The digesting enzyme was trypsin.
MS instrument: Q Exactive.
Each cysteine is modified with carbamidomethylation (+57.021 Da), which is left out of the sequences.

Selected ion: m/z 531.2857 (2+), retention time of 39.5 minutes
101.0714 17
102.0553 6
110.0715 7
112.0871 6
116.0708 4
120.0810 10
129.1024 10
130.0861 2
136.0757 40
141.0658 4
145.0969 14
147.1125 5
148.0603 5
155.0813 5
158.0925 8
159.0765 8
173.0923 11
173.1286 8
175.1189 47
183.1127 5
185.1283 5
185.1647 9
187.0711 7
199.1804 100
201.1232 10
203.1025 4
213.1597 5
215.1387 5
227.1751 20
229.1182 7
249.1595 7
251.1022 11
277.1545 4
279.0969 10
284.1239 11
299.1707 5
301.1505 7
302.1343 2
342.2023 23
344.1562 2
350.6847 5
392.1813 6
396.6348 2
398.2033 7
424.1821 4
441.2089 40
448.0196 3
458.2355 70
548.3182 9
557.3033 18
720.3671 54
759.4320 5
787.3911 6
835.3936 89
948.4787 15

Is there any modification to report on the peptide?
None to report.

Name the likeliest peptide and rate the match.
IIDYVPGER
How sure: 99%

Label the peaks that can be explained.
199.18 → a(2)
835.39 → y(7)
458.24 → y(4)
720.37 → y(6)
175.12 → y(1)
441.21 → y(4)-17
136.08 → immonium Y
342.20 → b(3)
227.18 → b(2)
557.30 → y(5)
948.48 → y(8)
284.12 → int. PGE
251.10 → int. DY-28
279.10 → int. DY
201.12 → int. ID-28
159.08 → int. GE-28
158.09 → y(1)-17
229.12 → int. ID
187.07 → int. GE
102.06 → immonium E
112.09 → immonium R-17
392.18 → int. IDY
155.08 → int. PG
344.16 → y(3)-17

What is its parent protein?
3-hydroxyacyl-[acyl-carrier-protein] dehydratase FabZ (fabZ, Q31PQ9), residues 36 to 44 (shared; other genes: 1).